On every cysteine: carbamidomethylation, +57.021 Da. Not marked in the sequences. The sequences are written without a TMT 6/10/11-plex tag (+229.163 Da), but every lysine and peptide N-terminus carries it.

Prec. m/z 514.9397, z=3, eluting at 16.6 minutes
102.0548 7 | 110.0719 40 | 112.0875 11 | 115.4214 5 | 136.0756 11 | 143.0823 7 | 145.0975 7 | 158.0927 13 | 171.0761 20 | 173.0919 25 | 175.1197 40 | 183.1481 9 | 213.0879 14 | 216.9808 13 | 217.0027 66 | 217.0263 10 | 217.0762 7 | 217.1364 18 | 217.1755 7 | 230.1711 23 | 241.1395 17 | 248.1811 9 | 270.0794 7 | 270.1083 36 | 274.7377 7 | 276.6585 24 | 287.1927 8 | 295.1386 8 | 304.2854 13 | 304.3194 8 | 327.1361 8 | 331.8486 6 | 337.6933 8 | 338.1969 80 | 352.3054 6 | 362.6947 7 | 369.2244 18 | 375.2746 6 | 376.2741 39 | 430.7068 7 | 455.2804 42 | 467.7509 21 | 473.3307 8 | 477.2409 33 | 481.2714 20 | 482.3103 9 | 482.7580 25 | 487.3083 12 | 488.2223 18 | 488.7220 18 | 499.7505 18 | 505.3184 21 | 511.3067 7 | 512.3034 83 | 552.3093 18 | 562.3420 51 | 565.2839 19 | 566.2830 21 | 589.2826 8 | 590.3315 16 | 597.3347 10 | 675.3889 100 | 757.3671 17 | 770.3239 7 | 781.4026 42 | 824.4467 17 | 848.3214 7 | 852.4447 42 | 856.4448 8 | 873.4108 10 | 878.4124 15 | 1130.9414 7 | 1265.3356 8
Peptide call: NHALCQISAGSR
How sure: 99%
Competing matches: none found
Molecular formula: C60[13C]4H108N21[15N]O20S; Precursor mass error: +2.4 ppm; Explained intensity: 19%; Backbone bonds with an ion: 6 of 11; Protein: C-Jun-amino-terminal kinase-interacting protein 3 (Mapk8ip3, E9PSK7); Protein positions: 599-610; Observed mass: 1541.797 Da
Annotated peaks: {"y1": 175.12, "y5": 477.24, "y6": 590.33, "y8": 878.41, "b2": 481.27, "b2++": 241.14, "b3": 552.31, "b3++": 276.66, "y1-NH3": 158.09, "y8-H2O++": 430.71, "H immonium": 110.07, "R-NH3 immonium": 112.09, "cleaved tag": 230.17}

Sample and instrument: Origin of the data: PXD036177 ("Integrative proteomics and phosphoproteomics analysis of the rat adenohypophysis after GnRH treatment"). Derived from Rattus norvegicus. Sample details: material: adenohypophysis; multiplexed conditions: negative control and GnRH (gonadorelin) treated. Digestion enzyme: trypsin. These are HCD spectra acquired on Q Exactive HF.